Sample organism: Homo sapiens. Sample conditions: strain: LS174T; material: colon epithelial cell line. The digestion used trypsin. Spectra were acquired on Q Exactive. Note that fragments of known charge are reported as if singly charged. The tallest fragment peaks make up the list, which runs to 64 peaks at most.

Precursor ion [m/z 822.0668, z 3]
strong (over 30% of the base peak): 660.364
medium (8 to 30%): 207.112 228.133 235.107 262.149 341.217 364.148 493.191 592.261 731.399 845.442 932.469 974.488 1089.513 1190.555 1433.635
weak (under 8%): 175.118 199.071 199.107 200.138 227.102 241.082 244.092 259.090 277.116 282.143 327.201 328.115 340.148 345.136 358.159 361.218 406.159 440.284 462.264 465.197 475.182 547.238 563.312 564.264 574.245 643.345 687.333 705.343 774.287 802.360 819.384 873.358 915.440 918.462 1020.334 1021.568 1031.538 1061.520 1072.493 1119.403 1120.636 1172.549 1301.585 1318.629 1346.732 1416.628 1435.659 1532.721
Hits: {"SFEEVINLVDQTS[+27.9949]ENAPTTVSR": "very likely", "SFEEVINLVDQT[+27.9949]SENAPTTVSR": "long shot"}
The site of the modification is ambiguous.
Modified residues: formylation on S13; Calculated monoisotopic mass: 2463.1765 Da; Mass error: +0.8 ppm; Cleavages seen: 20 of 21; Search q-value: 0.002; Organism: Homo sapiens; Observed mass: 2463.179 Da; Order not fixed by the main ion series: S1-F2
What each peak is for the first candidate: 175.118 [y1], 199.107 [internal PT], 200.138 [internal IN-CO], 207.112 [a2], 228.133 [internal IN], 235.107 [b2], 241.082 [internal EE-H2O], 244.092 [internal DQ], 259.090 [internal EE], 262.149 [y2], 277.116 [internal FE], 327.201 [internal VIN], 340.148 [internal EEV-H2O], 341.217 [internal INL], 345.136 [internal DQT], 358.159 [internal EEV], 361.218 [y3], 364.148 [b3], 406.159 [internal FEE], 440.284 [internal VINL], 462.264 [y4], 465.197 [a4], 475.182 [b4-H2O], 493.191 [b4], 563.312 [y5], 564.264 [a5], 574.245 [b5-H2O], 592.261 [b5], 643.345 [y6-NH3], 660.364 [y6], 687.333 [b6-H2O], 705.343 [b6], 731.399 [y7], 802.360 [b7-NH3], 819.384 [b7], 845.442 [y8], 915.440 [b8-NH3], 932.469 [b8], 974.488 [y9], 1031.538 [b9], 1072.493 [y10-NH3], 1089.513 [y10], 1172.549 [y11-H2O], 1190.555 [y11], 1301.585 [y12-NH3], 1318.629 [y12], 1416.628 [y13-NH3], 1433.635 [y13], 1532.721 [y14]